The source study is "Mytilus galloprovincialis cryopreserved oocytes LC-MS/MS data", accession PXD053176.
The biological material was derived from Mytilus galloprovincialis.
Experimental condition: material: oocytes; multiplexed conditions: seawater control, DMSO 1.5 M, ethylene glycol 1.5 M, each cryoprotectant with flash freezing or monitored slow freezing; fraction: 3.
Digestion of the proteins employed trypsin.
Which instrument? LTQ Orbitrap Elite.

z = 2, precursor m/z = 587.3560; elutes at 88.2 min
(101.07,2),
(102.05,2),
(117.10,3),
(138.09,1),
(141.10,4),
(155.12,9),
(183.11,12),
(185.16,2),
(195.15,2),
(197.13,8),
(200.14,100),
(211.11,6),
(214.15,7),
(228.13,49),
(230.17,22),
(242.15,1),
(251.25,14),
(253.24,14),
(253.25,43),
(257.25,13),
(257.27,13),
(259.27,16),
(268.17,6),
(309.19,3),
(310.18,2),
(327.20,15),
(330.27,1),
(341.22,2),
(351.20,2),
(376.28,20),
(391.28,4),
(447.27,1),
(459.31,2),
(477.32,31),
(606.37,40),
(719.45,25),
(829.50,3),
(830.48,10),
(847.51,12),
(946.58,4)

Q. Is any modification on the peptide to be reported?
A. Yes, the following: a TMT 6/10/11-plex tag on K8.

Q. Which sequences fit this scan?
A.
  NLVQIETK(+229.16) (prob. 99%)

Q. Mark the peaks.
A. 200.14 a(2), 228.13 b(2), 606.37 y(3), 477.32 y(2), 719.45 y(4), 230.17 whole tag, 376.28 y(1), 327.20 b(3), 847.51 y(5), 830.48 y(5)-NH3, 214.15 int. QI-CO, 211.11 b(2)-NH3, 946.58 y(6), 309.19 b(3)-H2O, 829.50 y(5)-H2O, 101.07 immonium Q, 310.18 b(3)-NH3, 102.05 immonium E, 341.22 int. LVQ, 459.31 y(2)-H2O, 242.15 int. QI